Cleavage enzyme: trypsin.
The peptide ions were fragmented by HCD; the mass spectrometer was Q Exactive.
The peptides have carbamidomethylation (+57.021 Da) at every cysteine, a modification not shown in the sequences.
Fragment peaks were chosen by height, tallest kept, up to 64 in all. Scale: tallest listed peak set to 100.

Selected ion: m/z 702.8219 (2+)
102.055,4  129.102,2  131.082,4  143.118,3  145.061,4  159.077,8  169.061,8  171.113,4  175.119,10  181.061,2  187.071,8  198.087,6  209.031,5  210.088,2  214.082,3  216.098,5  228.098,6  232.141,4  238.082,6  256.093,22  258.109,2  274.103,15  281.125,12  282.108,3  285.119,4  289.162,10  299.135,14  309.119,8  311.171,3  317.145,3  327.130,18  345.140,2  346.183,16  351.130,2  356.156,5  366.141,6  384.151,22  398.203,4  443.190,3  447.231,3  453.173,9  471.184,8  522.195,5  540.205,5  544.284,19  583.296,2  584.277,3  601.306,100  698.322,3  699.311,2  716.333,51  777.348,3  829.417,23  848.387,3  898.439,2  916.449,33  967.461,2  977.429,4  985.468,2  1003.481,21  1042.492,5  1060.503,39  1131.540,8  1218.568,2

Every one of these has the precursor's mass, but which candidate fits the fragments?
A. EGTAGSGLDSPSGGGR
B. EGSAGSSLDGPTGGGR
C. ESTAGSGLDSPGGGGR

Best fit: B
The counts of b and y ions that match are 6 for A, 17 for B and 4 for C.

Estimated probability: 0.99
Assignments:
| m/z | ion |
|---|---|
| 102.055 | a1 |
| 145.061 | internal GS |
| 159.077 | a2 |
| 169.061 | b2-H2O |
| 175.119 | y1 |
| 187.071 | b2 |
| 198.087 | internal GSA-H2O |
| 216.098 | internal GSA |
| 232.141 | y2 |
| 256.093 | b3-H2O |
| 274.103 | b3 |
| 289.162 | y3 |
| 317.145 | a4 |
| 327.130 | b4-H2O |
| 345.140 | b4 |
| 346.183 | y4 |
| 384.151 | b5-H2O |
| 447.231 | y5 |
| 471.184 | b6-H2O |
| 544.284 | y6 |
| 583.296 | y7-H2O |
| 584.277 | y7-NH3 |
| 601.306 | y7 |
| 698.322 | y8-H2O |
| 699.311 | y8-NH3 |
| 716.333 | y8 |
| 829.417 | y9 |
| 898.439 | y10-H2O |
| 916.449 | y10 |
| 985.468 | y11-H2O |
| 1003.481 | y11 |
| 1042.492 | y12-H2O |
| 1060.503 | y12 |
| 1131.540 | y13 |
| 1218.568 | y14 |